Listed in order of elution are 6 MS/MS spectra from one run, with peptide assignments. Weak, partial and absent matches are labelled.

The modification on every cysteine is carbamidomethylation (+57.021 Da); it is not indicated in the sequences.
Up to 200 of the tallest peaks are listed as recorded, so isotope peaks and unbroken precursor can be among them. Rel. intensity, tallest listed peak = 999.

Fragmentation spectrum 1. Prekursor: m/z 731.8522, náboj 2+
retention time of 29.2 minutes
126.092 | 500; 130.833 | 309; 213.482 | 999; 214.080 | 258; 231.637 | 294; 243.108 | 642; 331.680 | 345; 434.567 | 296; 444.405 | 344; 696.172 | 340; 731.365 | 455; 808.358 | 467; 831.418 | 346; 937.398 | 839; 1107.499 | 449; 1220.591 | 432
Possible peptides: {"NQLK[Acetyl]ETTEAACR": "fairly high, 90%"}
Modified residues: acetylation on K4 | Elemental formula: C58H99N19O23S | Precursor error: +1.1 ppm | Matched intensity: 46% | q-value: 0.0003 | Species: Homo sapiens
Interpreted peaks:
126.092 → immonium K(ac)-NH3
243.108 → b2
808.358 → y7
937.398 → y8
1107.499 → y9
1220.591 → y10

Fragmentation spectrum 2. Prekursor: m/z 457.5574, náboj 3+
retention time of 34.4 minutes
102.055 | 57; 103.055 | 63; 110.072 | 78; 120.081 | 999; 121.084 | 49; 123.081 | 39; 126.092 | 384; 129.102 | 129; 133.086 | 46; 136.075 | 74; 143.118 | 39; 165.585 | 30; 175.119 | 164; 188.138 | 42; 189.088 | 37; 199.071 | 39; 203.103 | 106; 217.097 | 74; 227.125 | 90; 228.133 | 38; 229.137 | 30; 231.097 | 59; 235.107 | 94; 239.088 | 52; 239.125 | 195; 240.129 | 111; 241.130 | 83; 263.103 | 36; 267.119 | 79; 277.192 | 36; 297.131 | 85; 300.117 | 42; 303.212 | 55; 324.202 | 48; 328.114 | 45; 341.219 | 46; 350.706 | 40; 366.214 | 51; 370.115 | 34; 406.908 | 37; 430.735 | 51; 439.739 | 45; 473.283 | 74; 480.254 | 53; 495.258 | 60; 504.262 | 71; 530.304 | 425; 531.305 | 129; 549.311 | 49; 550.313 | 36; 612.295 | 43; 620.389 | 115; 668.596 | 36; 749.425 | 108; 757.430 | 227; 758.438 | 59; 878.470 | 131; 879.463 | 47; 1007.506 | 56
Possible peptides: {"FDTEEEFK[Acetyl]KR": "fairly high, 95%"}
Modified residues: acetylation on K8 | Elemental formula: C61H91N15O21 | Precursor error: -0.7 ppm | Matched intensity: 49% | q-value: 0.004 | Species: Homo sapiens
Interpreted peaks:
102.055 → immonium E
120.081 → immonium F
121.084 → immonium F M+1
126.092 → immonium K(ac)-NH3
143.118 → immonium K(ac)
175.119 → y1
203.103 → internal-TE-CO
231.097 → internal-TE
235.107 → a2
263.103 → b2
303.212 → y2
366.214 → y5-H2O^2
430.735 → y6-H2O^2
439.739 → y6^2
495.258 → y7-H2O^2
504.262 → y7^2
612.295 → y9^2
620.389 → y4
749.425 → y5
878.470 → y6
1007.506 → y7

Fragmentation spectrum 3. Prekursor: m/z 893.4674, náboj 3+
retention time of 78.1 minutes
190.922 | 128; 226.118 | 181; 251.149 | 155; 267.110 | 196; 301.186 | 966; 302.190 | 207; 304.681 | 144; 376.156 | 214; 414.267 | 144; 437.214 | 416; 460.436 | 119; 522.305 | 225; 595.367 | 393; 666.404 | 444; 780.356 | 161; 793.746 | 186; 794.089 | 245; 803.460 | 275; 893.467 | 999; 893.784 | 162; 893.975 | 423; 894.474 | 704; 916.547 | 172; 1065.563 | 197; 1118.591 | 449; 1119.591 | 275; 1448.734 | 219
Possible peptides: {"AVEHLDDLPGALSELSDLHAHK[Acetyl]LR": "fairly high, 90%"}
Modified residues: acetylation on K22 | Elemental formula: C117H188N34O38 | Precursor error: -0.7 ppm | Matched intensity: 43% | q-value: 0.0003 | Species: Bos taurus
Interpreted peaks:
226.118 → internal-PGA
251.149 → internal-HL
267.110 → internal-EH
437.214 → b4
595.367 → y4
666.404 → y5
780.356 → b7
793.746 → y21^3
803.460 → y6
893.467 → precursor^3
916.547 → y7

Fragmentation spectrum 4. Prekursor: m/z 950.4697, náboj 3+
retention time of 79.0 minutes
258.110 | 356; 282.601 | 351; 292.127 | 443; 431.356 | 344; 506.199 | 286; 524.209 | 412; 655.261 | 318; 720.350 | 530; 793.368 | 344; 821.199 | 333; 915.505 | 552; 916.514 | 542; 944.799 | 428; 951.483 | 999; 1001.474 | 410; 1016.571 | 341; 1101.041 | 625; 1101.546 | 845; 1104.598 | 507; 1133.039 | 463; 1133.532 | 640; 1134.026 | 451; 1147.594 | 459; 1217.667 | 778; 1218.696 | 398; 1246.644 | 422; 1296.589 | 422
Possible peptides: {"EQEHMINWVEK[Acetyl]HVVQSISTQQEK": "fairly high, 90%"}
Modified residues: acetylation on K11 | Elemental formula: C123H193N35O41S | Precursor error: +2.1 ppm | Matched intensity: 31% | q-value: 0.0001 | Species: Homo sapiens
Interpreted peaks:
258.110 → b2
506.199 → b4-H2O
524.209 → b4
655.261 → b5
720.350 → y6
793.368 → b12-H2O^2
944.799 → precursor-NH3^3
1147.594 → y10
1246.644 → y11
1296.589 → b10

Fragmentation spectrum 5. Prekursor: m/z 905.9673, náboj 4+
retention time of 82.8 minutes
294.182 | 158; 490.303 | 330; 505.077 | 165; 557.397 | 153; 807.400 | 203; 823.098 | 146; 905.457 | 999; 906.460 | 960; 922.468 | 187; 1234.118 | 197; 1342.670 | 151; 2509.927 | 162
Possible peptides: {"EGHEVVGVFTVPDK[Acetyl]DGKADPLGLEAEKDGVPVFK": "very low, 30%", "EGHEVVGVFTVPDKDGK[Acetyl]ADPLGLEAEKDGVPVFK": "very low, 25%", "EGHEVVGVFTVPDKDGKADPLGLEAEK[Acetyl]DGVPVFK": "very low, 5%", "something unlisted": "low, 40%"}
Interpreted peaks under the best match:
294.182 → y2
490.303 → y4
807.400 → b8
823.098 → y23^3

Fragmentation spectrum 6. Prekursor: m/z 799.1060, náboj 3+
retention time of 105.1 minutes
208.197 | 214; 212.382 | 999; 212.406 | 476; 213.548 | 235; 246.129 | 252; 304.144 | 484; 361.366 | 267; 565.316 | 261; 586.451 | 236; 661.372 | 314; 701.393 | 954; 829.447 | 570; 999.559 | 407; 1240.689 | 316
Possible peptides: {"NPMVETLGTVLQLK[Acetyl]QPLNTTR": "fairly high, 90%"}
Modified residues: acetylation on K14 | Elemental formula: C104H179N29O33S | Precursor error: +0.9 ppm | Matched intensity: 42% | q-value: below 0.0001 | Species: Homo sapiens
Interpreted peaks:
246.129 → y4^2
701.393 → y6
829.447 → y7
999.559 → y8
1240.689 → y10

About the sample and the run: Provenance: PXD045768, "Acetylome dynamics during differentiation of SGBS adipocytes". The sample was taken from Homo sapiens. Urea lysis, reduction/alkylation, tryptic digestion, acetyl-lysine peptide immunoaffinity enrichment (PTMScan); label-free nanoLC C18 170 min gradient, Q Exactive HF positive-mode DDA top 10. Sample details: strain: SGBS; material: differentiating adipocytes (cells); treatment: adipogenic differentiation; extract: acetyl-lysine immunoaffinity enriched peptides. Protein digestion was performed with trypsin. Measurements were performed with Q Exactive HF as the instrument.